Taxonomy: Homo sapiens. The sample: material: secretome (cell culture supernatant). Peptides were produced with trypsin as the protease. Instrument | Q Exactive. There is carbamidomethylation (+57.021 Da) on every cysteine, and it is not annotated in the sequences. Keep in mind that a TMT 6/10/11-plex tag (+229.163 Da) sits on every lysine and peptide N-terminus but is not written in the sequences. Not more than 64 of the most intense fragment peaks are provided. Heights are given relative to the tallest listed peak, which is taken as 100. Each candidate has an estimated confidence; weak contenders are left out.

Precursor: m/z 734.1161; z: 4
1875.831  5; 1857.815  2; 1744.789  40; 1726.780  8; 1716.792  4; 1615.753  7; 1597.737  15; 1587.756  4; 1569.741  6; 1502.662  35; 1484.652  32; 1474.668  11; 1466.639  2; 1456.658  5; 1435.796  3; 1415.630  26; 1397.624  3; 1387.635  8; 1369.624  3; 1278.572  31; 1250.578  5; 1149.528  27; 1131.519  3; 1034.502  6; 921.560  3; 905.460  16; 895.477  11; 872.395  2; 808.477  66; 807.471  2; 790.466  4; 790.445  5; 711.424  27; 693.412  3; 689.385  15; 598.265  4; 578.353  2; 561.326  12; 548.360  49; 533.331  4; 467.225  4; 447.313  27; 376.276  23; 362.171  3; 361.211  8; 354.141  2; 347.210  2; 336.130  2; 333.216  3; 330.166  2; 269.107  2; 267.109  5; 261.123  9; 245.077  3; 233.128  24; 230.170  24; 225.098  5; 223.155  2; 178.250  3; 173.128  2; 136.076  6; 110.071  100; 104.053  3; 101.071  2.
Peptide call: MSLQTDEDEHSIEMHLPYTAK - 99%
Molecular formula: C121[13C]8H203N29[15N]2O42S2 | Theoretical neutral mass: 2932.4352 Da | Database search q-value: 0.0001 | Organism: Homo sapiens | Residues the ladder does not order: S2-L3, T5-D6
Peak assignments: 376.276: y1 | 447.313: y2 | 548.360: y3 | 711.424: y4 | 808.477: y5 | 921.560: y6 | 361.211: b1 | 561.326: b3 | 689.385: b4 | 905.460: b6 | 1034.502: b7 | 1149.528: b8 | 1278.572: b9 | 1415.630: b10 | 1502.662: b11 | 1615.753: b12 | 1744.789: b13 | 1875.831: b14 | 693.412: y4-H2O | 347.210: y4-H2O++ | 790.466: y5-H2O | 1131.519: b8-H2O | 1397.624: b10-H2O | 1484.652: b11-H2O | 1597.737: b12-H2O | 1726.780: b13-H2O | 1857.815: b14-H2O | 333.216: a1 | 533.331: a3 | 1250.578: a9 | 1387.635: a10 | 1474.668: a11 | 1587.756: a12 | 1716.792: a13 | 225.098: internal HS | 233.128: internal PY-CO | 245.077: internal DE | 261.123: internal PY | 267.109: internal EH | 269.107: internal MH | 330.166: internal SIE | 336.130: internal EHS-H2O | 354.141: internal EHS | 362.171: internal PYT | 467.225: internal EHSI | 101.071: Imm-Q | 104.053: Imm-M | 110.071: Imm-H | 136.076: Imm-Y | 230.170: intact tag